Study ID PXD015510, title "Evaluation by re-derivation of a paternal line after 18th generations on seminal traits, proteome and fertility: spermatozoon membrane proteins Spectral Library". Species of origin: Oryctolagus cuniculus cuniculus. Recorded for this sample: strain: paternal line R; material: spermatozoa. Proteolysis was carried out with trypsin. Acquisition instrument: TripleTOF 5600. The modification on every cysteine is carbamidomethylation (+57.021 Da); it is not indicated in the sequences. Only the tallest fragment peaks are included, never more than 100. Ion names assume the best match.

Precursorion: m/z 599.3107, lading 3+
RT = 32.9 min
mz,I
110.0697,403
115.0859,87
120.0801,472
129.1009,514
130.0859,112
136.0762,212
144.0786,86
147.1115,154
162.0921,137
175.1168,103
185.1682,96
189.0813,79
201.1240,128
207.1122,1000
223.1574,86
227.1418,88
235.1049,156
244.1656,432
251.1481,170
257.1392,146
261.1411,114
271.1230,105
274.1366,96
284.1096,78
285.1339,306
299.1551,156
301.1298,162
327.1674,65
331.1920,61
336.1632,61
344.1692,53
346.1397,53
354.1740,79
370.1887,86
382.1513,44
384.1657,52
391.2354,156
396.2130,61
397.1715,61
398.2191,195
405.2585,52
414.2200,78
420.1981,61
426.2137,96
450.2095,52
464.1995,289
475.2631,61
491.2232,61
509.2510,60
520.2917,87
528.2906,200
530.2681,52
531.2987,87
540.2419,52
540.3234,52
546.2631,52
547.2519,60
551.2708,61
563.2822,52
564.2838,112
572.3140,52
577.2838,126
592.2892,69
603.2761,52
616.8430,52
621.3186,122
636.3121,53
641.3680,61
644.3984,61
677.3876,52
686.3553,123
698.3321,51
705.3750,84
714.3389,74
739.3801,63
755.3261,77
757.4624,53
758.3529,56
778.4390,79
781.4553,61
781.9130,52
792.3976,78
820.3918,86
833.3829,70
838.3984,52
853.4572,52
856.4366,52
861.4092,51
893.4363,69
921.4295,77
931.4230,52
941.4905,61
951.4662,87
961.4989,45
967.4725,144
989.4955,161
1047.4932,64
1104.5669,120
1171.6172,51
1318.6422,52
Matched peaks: 147.1115 = y1, 244.1656 = y2, 391.2354 = y3, 528.2906 = y4, 641.3680 = y5, 778.4390 = y6, 941.4905 = y7, 1104.5669 = y8, 616.8430 = y9²⁺, 235.1049 = b2, 129.1009 = y1-H2O, 130.0859 = y1-NH3, 227.1418 = y2-NH3, 546.2631 = b5-H2O, 838.3984 = b7-NH3, 207.1122 = a2, 398.2191 = IHF internal, 551.2708 = YHIH internal, 592.2892 = KYYH internal, 110.0697 = immonium H, 120.0801 = immonium F, 136.0762 = immonium Y
Call: SFTDIKYYHIHFPK
Certainty: 99%
Mods: none; Matched intensity: 42%; Bonds covered: 10 of 13; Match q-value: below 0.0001; From protein: Serpin domain-containing protein (A0A5F9CUK5); Protein positions: 299-312; Taxon: Oryctolagus cuniculus; Observed mass: 1794.910 Da; Order not shown by the fragments: S1-F2, T3-I5